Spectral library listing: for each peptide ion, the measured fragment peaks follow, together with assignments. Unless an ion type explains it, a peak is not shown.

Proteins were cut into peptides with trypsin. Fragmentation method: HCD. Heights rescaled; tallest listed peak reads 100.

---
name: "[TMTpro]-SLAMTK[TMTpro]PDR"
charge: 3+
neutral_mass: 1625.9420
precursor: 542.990
ms2:
  - [175.119, 100, "y1"]
  - [576.368, 30, "b3"]
  - [387.199, 26, "y3"]
  - [305.214, 25, "whole tag"]
  - [370.172, 21, "y3-17"]
  - [392.247, 19, "b1"]
  - [620.883, 16, "b6^2"]
  - [505.331, 15, "b2"]
  - [707.409, 13, "b4"]
  - [1122.627, 13, "y7"]
  - [726.917, 12, "b8^2"]
  - [1051.590, 10, "y6"]
  - [112.087, 9, "imm(R-17)"]
  - [808.456, 8, "b5"]
  - [104.053, 8, "imm(M)"]
  - [158.093, 7, "y1-17"]
  - [920.556, 7, "y5"]
  - [273.119, 6, "y2-17"]
  - [819.501, 5, "y4"]
  - [1235.703, 5, "y8"]
Match confidence: 0.99

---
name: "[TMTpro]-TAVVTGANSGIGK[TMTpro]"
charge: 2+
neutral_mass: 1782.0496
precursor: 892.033
ms2:
  - [576.368, 100, "b3"]
  - [508.342, 83, "y2"]
  - [675.436, 72, "b4"]
  - [477.300, 67, "b2"]
  - [406.262, 45, "b1"]
  - [1108.629, 43, "y9"]
  - [451.320, 43, "y1"]
  - [1007.581, 32, "y8"]
  - [305.214, 32, "whole tag"]
  - [776.484, 30, "b5"]
  - [678.447, 29, "y4"]
  - [765.479, 29, "y5"]
  - [1207.698, 28, "y10"]
  - [879.524, 24, "y6"]
  - [548.373, 22, "a3"]
  - [904.542, 21, "b7"]
  - [1162.639, 17, "b10"]
  - [1275.724, 17, "b11"]
  - [833.506, 17, "b6"]
  - [1018.586, 16, "b8"]
  - [621.426, 14, "y3"]
  - [950.562, 11, "y7"]
  - [883.026, 11, "parent-18^2"]
  - [1105.619, 10, "b9"]
  - [1377.803, 9, "y12"]
  - [1306.766, 9, "y11"]
  - [1332.743, 8, "b12"]
  - [647.441, 8, "a4"]
  - [449.305, 8, "a2"]
  - [459.289, 7, "b2-18"]
  - [378.267, 7, "a1"]
  - [1247.730, 6, "a11"]
  - [1144.630, 5, "b10-18"]
  - [1090.618, 5, "y9-18"]
  - [815.495, 4, "b6-18"]
  - [876.547, 4, "a7"]
  - [1091.604, 4, "y9-17"]
Match confidence: 0.99

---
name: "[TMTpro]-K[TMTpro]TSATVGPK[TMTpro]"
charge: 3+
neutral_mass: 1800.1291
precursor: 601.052
ms2:
  - [605.395, 100, "y3"]
  - [548.374, 53, "y2"]
  - [549.344, 49, "b5^2"]
  - [451.320, 27, "y1"]
  - [704.463, 25, "y4"]
  - [498.821, 25, "b4^2"]
  - [627.390, 22, "b7^2"]
  - [305.215, 20, "whole tag"]
  - [463.302, 18, "b3^2"]
  - [805.511, 17, "y5"]
  - [1097.679, 15, "b5"]
  - [598.879, 14, "b6^2"]
  - [1064.628, 13, "y8"]
  - [540.340, 11, "b5-18^2"]
  - [369.262, 10, "b1^2"]
  - [996.634, 10, "b4"]
  - [737.518, 10, "b1"]
  - [963.581, 9, "y7"]
  - [1196.752, 9, "b6"]
  - [1253.774, 8, "b7"]
  - [876.549, 8, "y6"]
  - [419.786, 7, "b2^2"]
  - [274.690, 7, "y2^2"]
  - [589.874, 7, "b6-18^2"]
Match confidence: 0.99

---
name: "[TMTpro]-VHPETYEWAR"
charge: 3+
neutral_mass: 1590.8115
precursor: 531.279
ms2:
  - [110.072, 100, "imm(H)"]
  - [404.283, 96, "b1"]
  - [825.390, 56, "y6"]
  - [541.342, 48, "b2"]
  - [954.432, 36, "y7"]
  - [1051.485, 35, "y8"]
  - [376.288, 31, "a1"]
  - [175.119, 29, "y1"]
  - [305.215, 27, "whole tag"]
  - [513.348, 22, "a2"]
  - [724.342, 20, "y5"]
  - [432.236, 19, "y3"]
  - [561.279, 13, "y4"]
  - [936.422, 12, "y7-18"]
  - [136.076, 12, "imm(Y)"]
  - [159.092, 10, "imm(W)"]
  - [271.175, 10, "b2^2"]
  - [328.151, 8, "int(PET)"]
  - [384.223, 7, "b4^2"]
  - [415.209, 6, "y3-17"]
  - [310.140, 6, "int(PET-18)"]
Match confidence: 0.99

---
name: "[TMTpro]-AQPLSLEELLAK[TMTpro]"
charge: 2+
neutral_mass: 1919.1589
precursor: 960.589
ms2:
  - [504.311, 100, "b2"]
  - [376.252, 67, "b1"]
  - [451.320, 61, "y1"]
  - [522.357, 47, "y2"]
  - [635.441, 27, "y3"]
  - [305.214, 27, "whole tag"]
  - [714.447, 22, "b4"]
  - [1173.652, 20, "b8 13C"]
  - [1172.649, 19, "b8"]
  - [348.257, 18, "a1"]
  - [1286.735, 17, "b9 13C"]
  - [801.479, 16, "b5"]
  - [476.316, 16, "a2"]
  - [1416.865, 14, "y10"]
  - [748.525, 14, "y4"]
  - [1285.736, 14, "b9"]
  - [1398.817, 10, "b10"]
  - [877.569, 10, "y5"]
  - [1044.609, 9, "b7 13C"]
  - [1207.731, 9, "y8 13C"]
  - [1043.606, 9, "b7"]
  - [1006.614, 9, "y6"]
  - [686.452, 8, "a4"]
  - [669.345, 8, "int(PLSLEE)"]
  - [1120.699, 7, "y7 13C"]
  - [914.563, 7, "b6"]
  - [1206.729, 7, "y8"]
  - [1119.697, 5, "y7"]
  - [952.082, 5, "parent-17^2"]
  - [372.176, 4, "int(LEE)"]
  - [896.559, 4, "b6-18"]
  - [1469.850, 4, "b11"]
  - [1257.733, 4, "a9"]
  - [601.364, 4, "b3"]
  - [540.301, 4, "int(PLSLE)"]
  - [1527.909, 4, "y11-17"]
  - [298.176, 3, "int(PLS)"]
  - [783.469, 3, "b5-18"]
  - [459.208, 3, "int(SLEE)"]
  - [773.484, 3, "a5"]
Match confidence: 0.99

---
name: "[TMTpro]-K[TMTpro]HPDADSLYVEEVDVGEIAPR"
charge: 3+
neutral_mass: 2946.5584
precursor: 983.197
ms2:
  - [741.426, 100, "y7"]
  - [636.864, 50, "b6^2"]
  - [818.453, 50, "b9^2"]
  - [1213.607, 48, "y11"]
  - [543.832, 48, "b4^2"]
  - [437.792, 47, "b2^2"]
  - [1312.677, 44, "y12"]
  - [736.922, 42, "b8^2"]
  - [680.380, 38, "b7^2"]
  - [1475.739, 37, "y13"]
  - [1675.855, 34, "y15"]
  - [1084.565, 30, "y10"]
  - [2074.002, 29, "y19"]
  - [856.453, 28, "y8"]
  - [955.521, 27, "y9"]
  - [456.293, 26, "y4"]
  - [727.917, 24, "b8-18^2"]
  - [1861.919, 23, "y17"]
  - [642.357, 22, "y6"]
  - [671.374, 21, "b7-18^2"]
  - [737.516, 19, "b1"]
  - [255.145, 18, "y2-17"]
  - [272.172, 18, "y2"]
  - [874.576, 18, "b2"]
  - [932.509, 17, "b11^2"]
  - [867.987, 16, "b10^2"]
  - [1104.078, 14, "b14^2"]
  - [997.030, 14, "b12^2"]
  - [305.215, 14, "whole tag"]
  - [343.209, 11, "y3"]
  - [175.119, 9, "y1"]
  - [369.262, 9, "b1^2"]
  - [1588.818, 8, "y14"]
  - [579.350, 8, "b5^2"]
  - [1790.883, 7, "y16"]
  - [399.151, 7, "int(PDAD)"]
  - [846.579, 7, "a2"]
Match confidence: 0.99